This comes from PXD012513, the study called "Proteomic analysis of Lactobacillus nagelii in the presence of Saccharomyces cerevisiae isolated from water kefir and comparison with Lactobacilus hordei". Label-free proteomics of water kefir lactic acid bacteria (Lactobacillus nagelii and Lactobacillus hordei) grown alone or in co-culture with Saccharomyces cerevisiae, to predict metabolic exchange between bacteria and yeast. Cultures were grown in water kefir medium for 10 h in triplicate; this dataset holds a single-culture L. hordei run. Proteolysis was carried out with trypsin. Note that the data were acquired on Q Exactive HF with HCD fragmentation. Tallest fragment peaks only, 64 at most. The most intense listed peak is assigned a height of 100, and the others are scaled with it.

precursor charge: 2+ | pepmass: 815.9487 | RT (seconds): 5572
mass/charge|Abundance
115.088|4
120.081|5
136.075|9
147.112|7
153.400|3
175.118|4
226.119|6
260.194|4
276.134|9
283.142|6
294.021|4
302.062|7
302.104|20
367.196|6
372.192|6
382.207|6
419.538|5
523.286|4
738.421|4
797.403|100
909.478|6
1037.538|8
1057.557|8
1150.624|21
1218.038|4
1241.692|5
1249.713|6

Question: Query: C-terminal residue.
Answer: Lysine (K)

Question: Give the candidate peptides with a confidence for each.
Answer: VGPQVIQTVWGVGYK (99%)

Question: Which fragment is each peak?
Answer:
imm. Y: 136.075
y1: 147.112
int. GPQ: 283.142
y3: 367.196
b4: 382.207
y5: 523.286
y8: 909.478
y9: 1037.538
y10: 1150.624

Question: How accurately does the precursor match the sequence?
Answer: The calculated m/z equals 815.9512; accordingly, the error equals -3.1 ppm.

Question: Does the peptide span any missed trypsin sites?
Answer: Missed sites: 0.

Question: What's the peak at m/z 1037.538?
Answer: m/z 1037.538 is labelled y9, which refers to the last 9 residues (QTVWGVGYK), charge 1+.

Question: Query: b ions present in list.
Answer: b4.